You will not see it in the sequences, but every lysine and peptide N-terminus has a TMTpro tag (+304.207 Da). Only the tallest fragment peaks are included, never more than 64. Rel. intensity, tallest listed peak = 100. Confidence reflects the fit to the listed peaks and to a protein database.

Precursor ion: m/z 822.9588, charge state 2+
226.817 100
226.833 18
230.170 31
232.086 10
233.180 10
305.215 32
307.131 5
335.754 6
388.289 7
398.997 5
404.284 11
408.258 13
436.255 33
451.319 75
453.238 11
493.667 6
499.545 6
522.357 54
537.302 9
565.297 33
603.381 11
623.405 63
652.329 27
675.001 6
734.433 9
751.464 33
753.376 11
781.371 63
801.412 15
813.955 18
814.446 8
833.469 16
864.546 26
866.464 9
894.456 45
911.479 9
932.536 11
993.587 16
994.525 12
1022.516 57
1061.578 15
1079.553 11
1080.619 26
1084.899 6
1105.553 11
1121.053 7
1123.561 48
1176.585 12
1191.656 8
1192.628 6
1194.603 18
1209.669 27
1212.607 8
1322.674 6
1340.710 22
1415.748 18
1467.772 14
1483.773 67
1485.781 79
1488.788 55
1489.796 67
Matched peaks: 451.319 (y1), 522.357 (y2), 623.405 (y3), 751.464 (y4), 864.546 (y5), 993.587 (y6), 1080.619 (y7), 1209.669 (y8), 436.255 (b1), 565.297 (b2), 652.329 (b3), 781.371 (b4), 894.456 (b5), 1022.516 (b6), 1123.561 (b7), 1194.603 (b8), 734.433 (y4-NH3), 1191.656 (y8-H2O), 1192.628 (y8-NH3), 1105.553 (b7-H2O), 1176.585 (b8-H2O), 408.258 (a1), 537.302 (a2), 753.376 (a4), 866.464 (a5), 994.525 (a6), 813.955 (precursor-H2O^2), 814.446 (precursor-NH3^2), 305.215 (intact tag)
Peptide matches:
1. MESELQTAK (prob. 99%)
Molecular formula: C58[13C]14H123N13[15N]4O23S
Calculated monoisotopic mass: 1643.9050 Da
Precursor mass error: -1.2 ppm
Share of listed intensity explained: 55%
Backbone bonds with an ion: 8 of 8
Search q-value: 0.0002
Species: Bdellovibrio bacteriovorus
Order not fixed by the main ion series: none

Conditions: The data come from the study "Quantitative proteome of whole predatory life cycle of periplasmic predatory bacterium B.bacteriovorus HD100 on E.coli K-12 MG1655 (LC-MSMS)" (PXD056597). Material from Bdellovibrio bacteriovorus HD100 was analysed. Recorded for this sample: strain: HD100 and K-12 MG1655; material: cell pellet; genotype: wild type; medium: Ca/HEPES buffer. The sample was digested using trypsin. Spectra from Orbitrap Fusion Lumos.